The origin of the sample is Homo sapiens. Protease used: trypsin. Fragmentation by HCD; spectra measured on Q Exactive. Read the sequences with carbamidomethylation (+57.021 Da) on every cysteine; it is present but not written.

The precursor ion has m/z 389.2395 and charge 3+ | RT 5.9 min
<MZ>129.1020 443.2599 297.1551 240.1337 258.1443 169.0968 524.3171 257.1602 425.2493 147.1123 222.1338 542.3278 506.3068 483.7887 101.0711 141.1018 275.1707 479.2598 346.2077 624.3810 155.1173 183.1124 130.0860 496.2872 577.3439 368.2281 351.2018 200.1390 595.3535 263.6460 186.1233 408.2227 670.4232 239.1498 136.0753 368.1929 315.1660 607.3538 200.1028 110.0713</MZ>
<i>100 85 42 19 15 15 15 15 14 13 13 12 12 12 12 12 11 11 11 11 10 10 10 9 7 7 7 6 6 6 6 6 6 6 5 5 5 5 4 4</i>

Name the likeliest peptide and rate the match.
* KAPAQKVPAQK | 99%

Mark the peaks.
Q immonium at 101.0711, y1-H2O at 129.1020, y1-NH3 at 130.0860, AP-CO internal at 141.1018, y1 at 147.1123, AP internal at 169.0968, b2-NH3 at 183.1124, AQ internal at 200.1028, b2 at 200.1390, y4^2+ at 222.1338, b5-NH3^2+ at 240.1337, y2-H2O at 257.1602, y2-NH3 at 258.1443, y2 at 275.1707, PAQ internal at 297.1551, y3 at 346.2077, b4-NH3 at 351.2018, APAQ internal at 368.1929, b4 at 368.2281, y4-H2O at 425.2493, y4 at 443.2599, b5-NH3 at 479.2598, y9^2+ at 483.7887, b5 at 496.2872, PAQKV internal at 524.3171, y5 at 542.3278, b6-NH3 at 607.3538, b6 at 624.3810, y6 at 670.4232

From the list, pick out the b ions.
b2, b4, b5 and b6.

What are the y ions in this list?
y1, y2, y3, y4, y5, y6 and y9.

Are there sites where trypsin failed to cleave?
2 in total, after K1 and K6.

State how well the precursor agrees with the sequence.
Taking 389.2399 as the calculated m/z, the error equals -1.0 ppm.